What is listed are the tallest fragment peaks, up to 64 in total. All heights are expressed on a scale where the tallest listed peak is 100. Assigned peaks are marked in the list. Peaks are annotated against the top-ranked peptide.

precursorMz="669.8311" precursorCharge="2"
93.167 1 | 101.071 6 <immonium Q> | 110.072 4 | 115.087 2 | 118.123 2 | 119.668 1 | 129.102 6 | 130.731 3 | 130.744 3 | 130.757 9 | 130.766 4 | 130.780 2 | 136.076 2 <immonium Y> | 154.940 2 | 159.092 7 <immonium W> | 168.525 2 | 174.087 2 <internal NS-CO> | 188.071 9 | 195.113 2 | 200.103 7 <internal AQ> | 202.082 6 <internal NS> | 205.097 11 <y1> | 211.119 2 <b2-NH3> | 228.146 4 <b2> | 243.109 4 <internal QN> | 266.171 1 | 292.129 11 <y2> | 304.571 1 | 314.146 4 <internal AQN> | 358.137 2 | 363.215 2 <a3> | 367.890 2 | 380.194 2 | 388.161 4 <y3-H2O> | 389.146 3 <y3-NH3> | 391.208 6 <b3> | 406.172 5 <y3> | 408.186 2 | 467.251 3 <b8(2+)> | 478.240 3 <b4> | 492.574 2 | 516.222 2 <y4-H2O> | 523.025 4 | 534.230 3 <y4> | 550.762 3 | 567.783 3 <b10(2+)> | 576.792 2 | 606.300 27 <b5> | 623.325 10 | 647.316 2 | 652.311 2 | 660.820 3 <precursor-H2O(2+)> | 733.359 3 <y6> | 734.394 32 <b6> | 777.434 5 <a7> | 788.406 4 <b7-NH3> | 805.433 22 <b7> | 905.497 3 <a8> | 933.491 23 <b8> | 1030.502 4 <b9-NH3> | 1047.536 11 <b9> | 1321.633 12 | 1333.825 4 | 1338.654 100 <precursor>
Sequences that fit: {"RAYSQKAQNSW": "99%"}
Formula: C58H87N19O18; Theoretical neutral mass: 1337.6476 Da; Mass error: +0.0 ppm; Bond coverage: 9 of 10; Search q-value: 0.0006; Source protein: Protein KRI1 homolog (KRI1, Q8N9T8); Order not shown by the fragments: R1-A2

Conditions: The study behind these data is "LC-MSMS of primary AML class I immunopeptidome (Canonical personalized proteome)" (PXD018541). The sample comes from Homo sapiens. Sample details: material: leukemic blasts; clinical group: acute myeloid leukemia; extract: MHC class I peptides. Enzyme field: none; sample not digested. The peptides were measured on Q Exactive HF.